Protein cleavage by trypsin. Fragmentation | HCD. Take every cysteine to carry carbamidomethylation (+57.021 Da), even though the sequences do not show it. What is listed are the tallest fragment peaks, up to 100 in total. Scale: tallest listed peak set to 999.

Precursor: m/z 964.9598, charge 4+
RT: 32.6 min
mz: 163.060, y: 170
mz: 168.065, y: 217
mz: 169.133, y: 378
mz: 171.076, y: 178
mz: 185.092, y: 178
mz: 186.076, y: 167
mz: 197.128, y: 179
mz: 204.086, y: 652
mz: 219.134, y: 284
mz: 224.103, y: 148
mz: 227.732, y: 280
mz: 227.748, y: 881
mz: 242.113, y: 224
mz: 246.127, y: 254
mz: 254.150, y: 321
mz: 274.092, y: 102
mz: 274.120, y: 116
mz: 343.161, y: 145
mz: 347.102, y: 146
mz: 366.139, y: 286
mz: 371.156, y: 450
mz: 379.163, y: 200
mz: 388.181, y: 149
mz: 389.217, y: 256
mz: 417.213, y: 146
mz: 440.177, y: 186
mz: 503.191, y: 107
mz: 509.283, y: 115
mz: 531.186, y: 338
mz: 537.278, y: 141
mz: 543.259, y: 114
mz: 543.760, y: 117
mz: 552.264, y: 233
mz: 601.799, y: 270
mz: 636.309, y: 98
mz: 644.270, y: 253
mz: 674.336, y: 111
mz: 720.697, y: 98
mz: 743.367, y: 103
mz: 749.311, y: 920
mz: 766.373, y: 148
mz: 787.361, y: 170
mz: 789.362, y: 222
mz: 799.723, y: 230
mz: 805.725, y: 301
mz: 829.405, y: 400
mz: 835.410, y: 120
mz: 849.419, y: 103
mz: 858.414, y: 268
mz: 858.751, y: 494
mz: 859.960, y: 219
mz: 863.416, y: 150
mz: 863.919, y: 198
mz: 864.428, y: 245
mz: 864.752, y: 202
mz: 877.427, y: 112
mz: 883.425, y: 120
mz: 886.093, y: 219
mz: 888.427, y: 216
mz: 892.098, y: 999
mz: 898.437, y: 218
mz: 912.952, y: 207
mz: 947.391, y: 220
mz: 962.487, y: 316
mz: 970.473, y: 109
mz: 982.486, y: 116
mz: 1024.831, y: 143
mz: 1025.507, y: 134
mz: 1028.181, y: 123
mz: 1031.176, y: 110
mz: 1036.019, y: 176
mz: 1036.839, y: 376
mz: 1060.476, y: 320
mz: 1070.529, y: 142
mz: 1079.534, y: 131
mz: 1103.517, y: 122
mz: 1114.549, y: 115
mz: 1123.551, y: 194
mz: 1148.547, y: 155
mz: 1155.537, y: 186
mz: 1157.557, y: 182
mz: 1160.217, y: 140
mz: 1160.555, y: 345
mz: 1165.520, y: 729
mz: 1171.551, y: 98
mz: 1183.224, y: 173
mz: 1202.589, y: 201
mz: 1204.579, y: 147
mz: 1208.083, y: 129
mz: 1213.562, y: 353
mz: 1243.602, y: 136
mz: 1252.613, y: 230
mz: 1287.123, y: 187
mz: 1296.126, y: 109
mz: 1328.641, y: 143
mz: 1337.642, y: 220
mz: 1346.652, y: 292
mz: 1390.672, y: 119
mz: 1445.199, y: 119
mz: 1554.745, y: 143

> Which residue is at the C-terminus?
Residue: serine (S).

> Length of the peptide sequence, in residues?
Its length is 37 residues.

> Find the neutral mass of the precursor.
3855.810 Da, i.e. (m/z − 1.00728) × 4.

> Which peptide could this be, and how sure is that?
  IASQHHDVTNVSTPTHVVFSSSTASTPVGYPSGECIS [high, 99%]

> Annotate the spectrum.
y2	219.134
y3	379.163
y7	749.311
y11	1165.520
b5	537.278
b6	674.336
b7	789.362
b8	888.427
b10	1103.517
b10++	552.264
b11	1202.589
b11++	601.799
b13	1390.672
b16++	863.416
b17++	912.952
b18++	962.487
b19++	1036.019
b20++	1079.534
b24++	1252.613
b24+++	835.410
b25++	1296.126
b25+++	864.428
b26++	1346.652
b29+++	982.486
b30++	1554.745
b30+++	1036.839
b34+++	1160.217
b35+++	1213.562
b3-H2O	254.150
b10-H2O++	543.259
b12-H2O++	636.309
b20-H2O++	1070.529
b21-NH3++	1114.549
b22-H2O++	1157.557
b23-H2O++	1208.083
b24-H2O++	1243.602
b25-H2O++	1287.123
b26-H2O++	1337.642
a5	509.283
int PSG-H2O	224.103
int PSG	242.113
int GEC	347.102
int PSGE	371.156
int PVGY	417.213
int PSGEC	531.186
int PSGECI	644.270
b10-H2O++ isotope	543.760
b16++ isotope	863.919
b34+++ isotope	1160.555

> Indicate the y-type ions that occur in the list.
y2, y3, y7 and y11.

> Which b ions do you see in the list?
b5, b6, b7, b8, b10, b11, b13, b16, b17, b18, b19, b20, b24, b25, b26, b29, b30, b34 and b35.

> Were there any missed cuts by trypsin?
It has none.